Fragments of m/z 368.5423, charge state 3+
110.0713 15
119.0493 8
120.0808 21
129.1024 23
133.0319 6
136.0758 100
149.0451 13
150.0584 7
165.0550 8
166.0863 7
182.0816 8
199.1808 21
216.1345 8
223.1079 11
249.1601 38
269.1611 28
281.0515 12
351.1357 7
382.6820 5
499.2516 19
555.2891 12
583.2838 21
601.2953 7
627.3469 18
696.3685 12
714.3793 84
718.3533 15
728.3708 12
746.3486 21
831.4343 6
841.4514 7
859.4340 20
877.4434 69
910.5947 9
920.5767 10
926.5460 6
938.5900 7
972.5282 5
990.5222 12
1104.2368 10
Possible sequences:
1. ILYSKTEHL [near certain]
Modifications: none
Molecular formula: C51H82N12O15
Bonds covered: 6 of 8
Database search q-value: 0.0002
From protein: Proteasome activator complex subunit 4 (PSME4, Q14997)
Residues: 152-160
Species: Homo sapiens
Observed mass: 1102.605 Da
Residues the ladder does not order: T6-E7, H8-L9
Matched peaks:
y2	269.1611
y4	499.2516
y5	627.3469
y6	714.3793
y7	877.4434
y8	990.5222
y6-H2O	696.3685
y7-H2O	859.4340
a2	199.1808
int(SK)	216.1345
H immonium	110.0713
Y immonium	136.0758

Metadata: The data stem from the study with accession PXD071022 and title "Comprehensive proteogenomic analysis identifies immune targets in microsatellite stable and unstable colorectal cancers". Species sampled: Homo sapiens. The sample: material: primary tumor tissue (colon); clinical group: colorectal adenocarcinoma; extract: HLA class I peptides (W6/32 immunoprecipitation). The analysis was done without digesting the sample with a protease. Instrument used: Orbitrap Ascend.